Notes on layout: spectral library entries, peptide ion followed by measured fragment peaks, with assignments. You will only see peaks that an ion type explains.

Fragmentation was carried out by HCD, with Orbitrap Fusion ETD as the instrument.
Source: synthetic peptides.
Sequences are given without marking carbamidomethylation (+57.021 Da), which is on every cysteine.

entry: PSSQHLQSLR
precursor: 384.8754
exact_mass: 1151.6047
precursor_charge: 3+
mass: [101.071, 110.071, 147.076, 157.097, 158.092, 175.071, 175.119, 185.092, 216.097, 223.155, 251.150, 269.124, 288.204, 353.158, 358.208, 372.187, 375.235, 377.221, 379.204, 400.183, 432.247, 432.741, 440.188, 476.255, 484.766, 485.280, 486.266, 503.293, 509.246, 519.274, 519.774, 528.283, 537.241, 599.351, 616.377, 753.434, 864.462, 881.487]
abundance: [16, 49, 3, 19, 6, 6, 32, 10, 6, 3, 6, 14, 7, 6, 2, 2, 36, 55, 3, 11, 25, 24, 14, 3, 18, 14, 16, 100, 9, 10, 13, 79, 20, 2, 90, 56, 3, 6]
ion: ["imm(Q)", "imm(H)", "internal-SS-CO", "a2", "y1-NH3", "internal-SS", "y1", "b2", "internal-SQ", "internal-HL-CO", "internal-HL", "b5^2+", "y2", "internal-SQH", "y3-NH3", "a4", "y3", "y6^2+", "internal-QHL", "b4", "y7-H2O^2+", "y7-NH3^2+", "internal-SSQH", "y8-NH3^2+", "y8^2+", "y4-H2O", "y4-NH3", "y4", "a5", "y9-H2O^2+", "y9-NH3^2+", "y9^2+", "b5", "y5-NH3", "y5", "y6", "y7-NH3", "y7"]
Posterior probability: 99%

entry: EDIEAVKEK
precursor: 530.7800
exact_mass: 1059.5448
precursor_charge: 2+
mass: [102.055, 129.102, 130.086, 147.113, 201.123, 215.139, 217.082, 227.066, 228.170, 229.118, 243.134, 245.076, 258.144, 276.155, 299.207, 300.154, 314.171, 330.166, 340.150, 343.197, 352.202, 358.160, 386.239, 404.250, 408.744, 428.250, 466.258, 469.192, 487.204, 503.318, 521.774, 540.228, 556.344, 558.236, 574.355, 639.294, 657.308, 685.387, 703.397, 816.482, 896.436, 914.451, 931.507]
abundance: [6, 8, 3, 8, 3, 2, 4, 10, 2, 1, 6, 25, 4, 7, 1, 1, 2, 1, 10, 5, 3, 5, 3, 18, 19, 3, 8, 9, 2, 15, 100, 8, 2, 2, 39, 2, 1, 9, 45, 16, 3, 3, 4]
ion: ["a1", "y1-H2O", "y1-NH3", "y1", "internal-DI-CO", "internal-IE-CO", "a2", "b2-H2O", "internal-VK", "internal-DI", "internal-IE", "b2", "y2-H2O", "y2", "internal-AVK", "internal-EAV", "internal-IEA", "a3", "b3-H2O", "y6-H2O^2+", "y6^2+", "b3", "y3-H2O", "y3", "y7^2+", "internal-EAVK", "y8^2+", "b4-H2O", "b4", "y4", "prec-H2O^2+", "b5-H2O", "y5-H2O", "b5", "y5", "b6-H2O", "b6", "y6-H2O", "y6", "y7", "b8-H2O", "b8", "y8"]
Posterior probability: 99%

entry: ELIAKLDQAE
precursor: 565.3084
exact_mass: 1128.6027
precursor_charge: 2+
mass: [101.071, 102.055, 130.050, 148.060, 199.180, 200.139, 201.087, 215.139, 219.097, 225.123, 227.176, 243.133, 244.093, 338.207, 356.219, 357.172, 357.217, 409.242, 428.250, 485.273, 556.309, 650.423, 703.359, 756.390, 757.367, 765.451, 774.399, 870.456, 887.483, 893.506, 911.512]
abundance: [8, 15, 11, 66, 16, 12, 23, 100, 36, 16, 9, 54, 10, 27, 7, 9, 6, 9, 9, 9, 32, 11, 32, 6, 10, 22, 71, 6, 65, 20, 7]
ion: ["imm(Q)", "a1", "y1-H2O", "y1", "internal-LI-CO", "internal-AK", "y2-H2O", "a2", "y2", "b2-H2O", "internal-LI", "b2", "internal-DQ", "b3-H2O", "b3", "internal-LDQ", "internal-KLD", "b4-H2O", "internal-AKLD", "internal-KLDQ", "prec-H2O^2+", "b6-H2O", "y6", "y7-H2O", "y7-NH3", "b7-H2O", "y7", "y8-NH3", "y8", "b8-H2O", "b8"]
Posterior probability: 99%

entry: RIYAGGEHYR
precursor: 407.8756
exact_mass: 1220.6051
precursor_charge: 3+
mass: [102.055, 110.071, 112.087, 136.076, 157.108, 159.076, 175.119, 187.071, 238.124, 242.197, 244.093, 252.651, 270.192, 281.161, 293.640, 302.645, 321.156, 322.153, 331.155, 338.182, 350.663, 359.667, 395.183, 401.871, 402.204, 405.260, 433.255, 442.720, 458.213, 475.241, 504.293, 533.319, 561.313, 586.270, 590.340, 601.308, 604.283, 618.335, 661.303, 700.317, 701.300, 718.326, 719.387, 730.352, 747.378, 789.363, 952.426]
abundance: [27, 58, 6, 44, 8, 4, 31, 5, 100, 15, 4, 6, 35, 6, 25, 5, 6, 7, 25, 91, 6, 29, 9, 35, 37, 14, 80, 12, 6, 92, 33, 6, 34, 8, 14, 5, 16, 67, 24, 6, 6, 50, 33, 5, 54, 20, 7]
ion: ["imm(E)", "imm(H)", "imm(R-NH3)", "imm(Y)", "y1-H2O", "internal-GE-CO", "y1", "internal-GE", "y3^2+", "a2", "internal-GGE", "b4^2+", "b2", "b5^2+", "y4-H2O^2+", "y4^2+", "y2-NH3", "y5-H2O^2+", "y5^2+", "y2", "y6-H2O^2+", "y6^2+", "y7^2+", "prec-H2O^3+", "prec-NH3^3+", "a3", "b3", "b8^2+", "y3-NH3", "y3", "b4", "a5", "b5", "y4-H2O", "a6", "b6-NH3", "y4", "b6", "y5", "y6-H2O", "y6-NH3", "y6", "a7", "b7-NH3", "b7", "y7", "y8"]
Posterior probability: 99%